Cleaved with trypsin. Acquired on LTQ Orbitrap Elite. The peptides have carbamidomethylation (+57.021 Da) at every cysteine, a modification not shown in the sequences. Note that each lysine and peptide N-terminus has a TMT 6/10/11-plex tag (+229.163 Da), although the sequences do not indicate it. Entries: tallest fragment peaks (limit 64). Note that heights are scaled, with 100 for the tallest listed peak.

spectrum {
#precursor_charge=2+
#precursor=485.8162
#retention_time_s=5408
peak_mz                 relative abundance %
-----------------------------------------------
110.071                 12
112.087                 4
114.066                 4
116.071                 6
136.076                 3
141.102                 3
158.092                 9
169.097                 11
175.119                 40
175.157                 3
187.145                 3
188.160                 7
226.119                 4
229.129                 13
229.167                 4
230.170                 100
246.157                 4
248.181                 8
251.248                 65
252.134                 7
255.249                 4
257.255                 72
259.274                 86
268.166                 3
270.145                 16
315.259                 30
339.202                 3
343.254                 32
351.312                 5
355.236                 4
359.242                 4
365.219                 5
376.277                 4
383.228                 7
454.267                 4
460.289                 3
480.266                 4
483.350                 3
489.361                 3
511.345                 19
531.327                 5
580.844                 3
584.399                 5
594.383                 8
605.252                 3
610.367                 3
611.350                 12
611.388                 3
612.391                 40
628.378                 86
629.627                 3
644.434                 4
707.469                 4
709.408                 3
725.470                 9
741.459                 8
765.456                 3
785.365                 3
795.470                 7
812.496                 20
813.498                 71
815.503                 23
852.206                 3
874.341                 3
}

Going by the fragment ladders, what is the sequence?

Taking the precursor at m/z 485.8162 with its charge of 2+, we get a neutral mass of 969.618 Da.

y series read C-terminus first; origin at water plus a proton (19.018):
y1 175.119: +156.101 = R
y2 246.157: +71.038 = A
y3 359.242: +113.085 = L/I
y4 460.289: +101.047 = T
y5 531.327: +71.038 = A
y6 628.378: +97.051 = P
From the final y ion to the whole peptide (MH+): 342.25 = L/I with the terminal +229.16

b series, read from the N-terminus, starting from a proton (1.007):
b1 343.254: +342.247 = L/I with the terminal +229.16
b3 511.345: +168.091 = tentatively A + P, order unknown
b4 612.391: +101.046 = T
b5 725.470: +113.079 = L/I
Step from the final b ion to the whole peptide (MH+ - H2O): 227.14 = tentatively A + R, or L/I + N, or Q + V, order unknown

We match the spectrum to LPATLAR, calculated mass 969.617 Da. These steps cannot tell L from I.

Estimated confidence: near certain
Interpreted peaks:
- Imm-R-NH3, 112.087
- y(1)-NH3, 158.092
- y(1), 175.119
- y(2)-NH3, 229.129
- tag ion, 230.170
- y(2), 246.157
- int(PAT-H2O), 252.134
- int(PAT), 270.145
- a(1), 315.259
- b(1), 343.254
- y(3), 359.242
- int(PATL), 383.228
- int(PATLA), 454.267
- y(4), 460.289
- a(3), 483.350
- b(3), 511.345
- y(5), 531.327
- a(4), 584.399
- b(4)-H2O, 594.383
- y(6)-H2O, 610.367
- y(6)-NH3, 611.350
- b(4), 612.391
- y(6), 628.378
- b(5)-H2O, 707.469
- b(5), 725.470